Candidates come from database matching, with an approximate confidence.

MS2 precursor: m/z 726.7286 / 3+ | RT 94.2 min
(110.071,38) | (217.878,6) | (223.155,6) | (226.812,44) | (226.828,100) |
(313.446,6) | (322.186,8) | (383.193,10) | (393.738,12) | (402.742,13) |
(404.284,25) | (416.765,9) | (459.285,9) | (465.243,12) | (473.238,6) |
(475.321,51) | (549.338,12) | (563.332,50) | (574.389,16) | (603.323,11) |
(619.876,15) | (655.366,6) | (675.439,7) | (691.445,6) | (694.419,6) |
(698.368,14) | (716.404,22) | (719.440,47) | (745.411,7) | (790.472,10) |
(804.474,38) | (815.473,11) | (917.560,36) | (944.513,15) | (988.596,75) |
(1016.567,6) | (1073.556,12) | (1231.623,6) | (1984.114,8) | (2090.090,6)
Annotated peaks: b1 = 404.284, int(PFLD) = 473.238, b2 = 475.321, y5 = 603.323, a4 = 691.445, y6 = 716.404, b4 = 719.440, y7 = 815.473, y8 = 944.513, b7-H2O = 1016.567, y9 = 1073.556, y11 = 1231.623
Matches:
  [TMTpro]-VAPFLDSAEEVINNISR (confidence 0.99)
PTMs: a TMTpro tag on the N-terminus
Elemental formula: C90[13C]7H157N23[15N]2O31
Calculated monoisotopic mass: 2177.1653 Da
Error: -0.6 ppm
Explained intensity: 27%
Bonds covered: 9 of 16
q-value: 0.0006
Protein: Putative lipopolysaccharide biosynthesis protein (Bd0618, Q6MQ65)
Position in protein: 408-424
Neutral mass: 2177.164 Da
Residues the ladder does not order: P3-F4, L5-D6, S7-A8, N13-R17

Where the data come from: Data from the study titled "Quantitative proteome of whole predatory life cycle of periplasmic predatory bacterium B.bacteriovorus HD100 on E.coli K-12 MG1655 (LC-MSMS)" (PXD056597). Biological source: Bdellovibrio bacteriovorus HD100. The sample: strain: HD100 and K-12 MG1655; material: cell pellet; genotype: wild type; medium: Ca/HEPES buffer. Enzyme: trypsin. The experiment used Orbitrap Fusion Lumos as its mass spectrometer.